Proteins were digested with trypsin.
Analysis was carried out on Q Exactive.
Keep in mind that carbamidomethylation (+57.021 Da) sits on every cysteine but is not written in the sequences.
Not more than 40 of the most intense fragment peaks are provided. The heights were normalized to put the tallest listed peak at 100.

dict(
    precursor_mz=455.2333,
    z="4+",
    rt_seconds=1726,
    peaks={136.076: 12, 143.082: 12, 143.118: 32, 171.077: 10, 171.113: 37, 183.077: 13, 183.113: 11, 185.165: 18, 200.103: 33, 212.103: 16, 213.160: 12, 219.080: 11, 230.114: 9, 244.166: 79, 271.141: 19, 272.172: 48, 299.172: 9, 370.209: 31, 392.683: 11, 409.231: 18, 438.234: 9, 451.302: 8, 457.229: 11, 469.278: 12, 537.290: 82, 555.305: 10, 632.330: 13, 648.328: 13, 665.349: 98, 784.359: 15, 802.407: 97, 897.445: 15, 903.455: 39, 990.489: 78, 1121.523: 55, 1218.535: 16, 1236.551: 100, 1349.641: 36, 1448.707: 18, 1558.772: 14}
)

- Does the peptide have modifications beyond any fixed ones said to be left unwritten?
  No, nothing to report.

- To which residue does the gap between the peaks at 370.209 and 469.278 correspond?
  With a residue mass of 99.068, valine (V) matches the gap of 99.069.

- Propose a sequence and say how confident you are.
  VAAQVIDMSTHQGAHPR 0.99

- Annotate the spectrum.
  272.172 y2 +PR | 409.231 y3 +H | 537.290 y5 +GA | 665.349 y6 +Q | 802.407 y7 +H | 903.455 y8 +T | 990.489 y9 +S | 1121.523 y10 +M | 1236.551 y11 +D | 1349.641 y12 +I | 1448.707 y13 +V | 171.113 b2 +VA | 370.209 b4 +AQ | 469.278 b5 +V | 648.328 y6-NH3 | 1218.535 y11-H2O | 897.445 b9-H2O | 143.118 a2 | 143.082 int. AA | 185.165 int. VI-CO | 200.103 int. AQ | 213.160 int. VI | 219.080 int. MS | 271.141 int. AAQ | 299.172 int. AQV

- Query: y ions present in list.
  y2, y3, y5, y6, y7, y8, y9, y10, y11, y12 and y13.